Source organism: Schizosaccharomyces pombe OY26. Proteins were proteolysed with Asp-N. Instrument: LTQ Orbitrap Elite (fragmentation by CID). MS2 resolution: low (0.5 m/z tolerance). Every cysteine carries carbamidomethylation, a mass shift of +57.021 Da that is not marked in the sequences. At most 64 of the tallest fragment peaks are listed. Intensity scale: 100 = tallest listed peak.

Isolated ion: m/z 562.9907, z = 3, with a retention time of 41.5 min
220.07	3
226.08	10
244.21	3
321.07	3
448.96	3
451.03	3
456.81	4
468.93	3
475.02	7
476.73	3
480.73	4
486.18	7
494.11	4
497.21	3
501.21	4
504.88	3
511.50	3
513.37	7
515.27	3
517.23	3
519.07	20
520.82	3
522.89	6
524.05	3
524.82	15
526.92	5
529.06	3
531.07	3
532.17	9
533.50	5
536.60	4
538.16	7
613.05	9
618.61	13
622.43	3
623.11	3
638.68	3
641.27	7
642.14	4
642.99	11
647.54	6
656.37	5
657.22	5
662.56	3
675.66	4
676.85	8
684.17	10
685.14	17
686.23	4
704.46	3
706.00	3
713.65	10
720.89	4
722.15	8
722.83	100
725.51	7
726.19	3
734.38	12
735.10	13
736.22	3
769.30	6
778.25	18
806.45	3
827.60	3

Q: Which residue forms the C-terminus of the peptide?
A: Glycine, symbol G.

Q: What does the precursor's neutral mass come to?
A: Evaluating 3 × (m/z − 1.00728) gives 1685.950 Da.

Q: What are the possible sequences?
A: DKPAGVKKKIAVMTSGG
Confidence in the match: 0.99

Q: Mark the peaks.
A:
220.07 y3
321.07 y4
622.43 y7
722.83 y15++
244.21 b2
618.61 b12++
684.17 b13++
734.38 b14++
778.25 b15++
713.65 y15-H2O++
226.08 b2-H2O